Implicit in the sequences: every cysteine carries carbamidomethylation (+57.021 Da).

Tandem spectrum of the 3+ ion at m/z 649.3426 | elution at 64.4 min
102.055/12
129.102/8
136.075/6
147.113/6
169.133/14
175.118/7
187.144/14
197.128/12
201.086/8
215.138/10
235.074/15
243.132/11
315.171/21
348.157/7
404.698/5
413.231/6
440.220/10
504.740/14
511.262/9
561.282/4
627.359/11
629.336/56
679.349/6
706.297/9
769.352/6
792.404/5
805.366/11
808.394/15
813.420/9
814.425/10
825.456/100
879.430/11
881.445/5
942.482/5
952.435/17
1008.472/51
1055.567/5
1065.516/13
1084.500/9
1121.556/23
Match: RPEQPAEAELPVPQAASR [90%]
Modifications: none
Monoisotopic mass: 1945.0017 Da
Precursor mass error: +2.2 ppm
Matched intensity: 70%
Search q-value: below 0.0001
Protein match: histidine kinase (RL2731, Q1MFQ4)
Position in protein: 552-569
Species: Rhizobium johnstonii
Precursor neutral mass: 1945.006 Da
Ions assigned: 102.055 = Imm-E; 169.133 = internal PV-CO; 175.118 = y1; 197.128 = internal PV; 201.086 = internal AE; 215.138 = internal EL-CO; 243.132 = internal EL; 315.171 = y6²⁺; 404.698 = b7²⁺; 413.231 = y8²⁺; 440.220 = b8²⁺; 504.740 = b9²⁺; 511.262 = b4; 561.282 = b10²⁺; 629.336 = y6; 679.349 = b6; 808.394 = b7; 825.456 = y8; 879.430 = b8; 1008.472 = b9; 1121.556 = b10

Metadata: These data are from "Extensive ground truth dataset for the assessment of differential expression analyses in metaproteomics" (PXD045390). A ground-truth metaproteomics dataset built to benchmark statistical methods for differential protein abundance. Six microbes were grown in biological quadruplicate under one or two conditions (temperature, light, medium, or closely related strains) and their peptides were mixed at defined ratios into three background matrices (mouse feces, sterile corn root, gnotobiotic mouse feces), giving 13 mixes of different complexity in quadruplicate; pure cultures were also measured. Enzymatic digestion was performed using trypsin. Peptides were fragmented with HCD and the spectra were recorded on Orbitrap Exploris 480.